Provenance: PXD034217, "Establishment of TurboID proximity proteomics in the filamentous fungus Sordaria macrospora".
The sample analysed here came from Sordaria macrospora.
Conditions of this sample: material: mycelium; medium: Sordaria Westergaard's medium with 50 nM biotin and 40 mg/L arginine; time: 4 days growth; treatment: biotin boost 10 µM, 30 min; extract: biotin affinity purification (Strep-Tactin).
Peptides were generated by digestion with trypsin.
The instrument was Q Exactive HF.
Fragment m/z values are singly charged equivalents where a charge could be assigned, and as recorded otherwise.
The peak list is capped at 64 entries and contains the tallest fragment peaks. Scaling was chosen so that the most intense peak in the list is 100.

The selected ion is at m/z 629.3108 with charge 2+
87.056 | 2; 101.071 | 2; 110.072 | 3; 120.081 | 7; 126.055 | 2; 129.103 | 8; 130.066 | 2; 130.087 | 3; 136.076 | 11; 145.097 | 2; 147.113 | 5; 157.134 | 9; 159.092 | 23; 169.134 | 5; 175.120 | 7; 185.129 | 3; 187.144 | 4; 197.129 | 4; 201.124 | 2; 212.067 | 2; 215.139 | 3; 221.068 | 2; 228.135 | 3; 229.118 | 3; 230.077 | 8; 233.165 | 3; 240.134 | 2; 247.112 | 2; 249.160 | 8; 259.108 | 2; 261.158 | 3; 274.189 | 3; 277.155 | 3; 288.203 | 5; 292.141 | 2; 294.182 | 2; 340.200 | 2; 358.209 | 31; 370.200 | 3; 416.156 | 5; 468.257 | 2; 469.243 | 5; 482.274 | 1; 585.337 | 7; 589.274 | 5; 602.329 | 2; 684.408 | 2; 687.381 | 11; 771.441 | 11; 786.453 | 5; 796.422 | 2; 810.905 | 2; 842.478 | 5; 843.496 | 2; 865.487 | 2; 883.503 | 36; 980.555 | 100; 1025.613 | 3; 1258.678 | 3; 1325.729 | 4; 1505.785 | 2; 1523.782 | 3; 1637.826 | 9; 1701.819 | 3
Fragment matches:
147.113,y1
261.158,y3
358.209,y4
585.337,y6
684.408,y7
771.441,y8
842.478,y9
230.077,b2
416.156,b3
129.103,y1-H2O
130.087,y1-NH3
340.200,y4-H2O
469.243,y5-NH3
212.067,b2-H2O
87.056,Imm-N
101.071,Imm-Q
159.092,Imm-W
Likeliest peptide: DNWASVVQPGGK
Confidence in the match: very strong, 99%
Modified residues: none; Chemical formula: C55H84N16O18; Calculated monoisotopic mass: 1256.6149 Da; Explained intensity: 29%; Bonds covered: 8 of 11; Taxon: Sordaria macrospora; Observed mass: 1256.607 Da; Order not fixed by the main ion series: D1-N2, V7-Q8